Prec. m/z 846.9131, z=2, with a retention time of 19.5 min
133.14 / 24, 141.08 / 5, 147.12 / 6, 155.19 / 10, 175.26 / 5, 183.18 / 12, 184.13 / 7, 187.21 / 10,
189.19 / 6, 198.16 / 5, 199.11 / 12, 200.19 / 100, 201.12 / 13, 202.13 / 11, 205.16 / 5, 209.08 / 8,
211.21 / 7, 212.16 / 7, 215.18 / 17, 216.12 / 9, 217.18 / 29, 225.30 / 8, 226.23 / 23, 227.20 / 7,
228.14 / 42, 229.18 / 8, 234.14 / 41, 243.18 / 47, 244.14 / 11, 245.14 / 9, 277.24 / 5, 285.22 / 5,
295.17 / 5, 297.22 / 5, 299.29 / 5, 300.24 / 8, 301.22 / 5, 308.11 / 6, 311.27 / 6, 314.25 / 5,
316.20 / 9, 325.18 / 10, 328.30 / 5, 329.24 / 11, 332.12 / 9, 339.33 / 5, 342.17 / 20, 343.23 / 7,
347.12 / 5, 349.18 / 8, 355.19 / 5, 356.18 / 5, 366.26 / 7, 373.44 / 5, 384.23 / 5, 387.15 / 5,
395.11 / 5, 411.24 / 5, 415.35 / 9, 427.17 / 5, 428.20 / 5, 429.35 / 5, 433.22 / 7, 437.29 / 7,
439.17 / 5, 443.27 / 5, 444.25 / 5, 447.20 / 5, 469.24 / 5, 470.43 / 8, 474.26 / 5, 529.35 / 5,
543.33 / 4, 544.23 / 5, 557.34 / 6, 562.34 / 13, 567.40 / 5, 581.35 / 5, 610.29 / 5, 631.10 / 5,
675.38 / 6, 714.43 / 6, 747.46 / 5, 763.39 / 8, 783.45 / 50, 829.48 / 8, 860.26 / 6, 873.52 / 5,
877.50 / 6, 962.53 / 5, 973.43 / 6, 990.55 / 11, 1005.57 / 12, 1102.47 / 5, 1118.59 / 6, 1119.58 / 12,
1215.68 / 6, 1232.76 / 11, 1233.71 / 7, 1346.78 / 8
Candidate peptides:
1) NINKPFSTESNNLTN	high, 99%
Molecular formula: C71H113N21O27
Error: +0.1 ppm
Cleavages seen: 10 of 14
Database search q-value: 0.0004
From protein: Large ribosomal subunit protein eL28 (552774, A0A7M7ILV3)
Location: 22-36
Taxon: Apis mellifera
Residues the ladder does not order: N1-I2, S7-S10
Peak annotations:
* 133.14 = y1
* 234.14 = y2
* 228.14 = b2
* 342.17 = b3
* 470.43 = b4
* 567.40 = b5
* 714.43 = b6
* 1118.59 = b10
* 1232.76 = b11
* 1346.78 = b12
* 217.18 = y2-17
* 329.24 = y3-18
* 443.27 = y4-18
* 557.34 = y5-18
* 962.53 = y9-17
* 211.21 = b2-17
* 325.18 = b3-17
* 783.45 = b7-18
* 1215.68 = b11-17
* 200.19 = a2
* 314.25 = a3
* 1233.71 = b11 13C

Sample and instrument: Source organism: Apis mellifera. Sample conditions: material: hemocytes; extract: cell-surface tryptic shaving peptides. Protein cleavage by trypsin. Fragmentation: HCD; instrument: Orbitrap Exploris 240. Fragment m/z values are accurate only to about 0.5.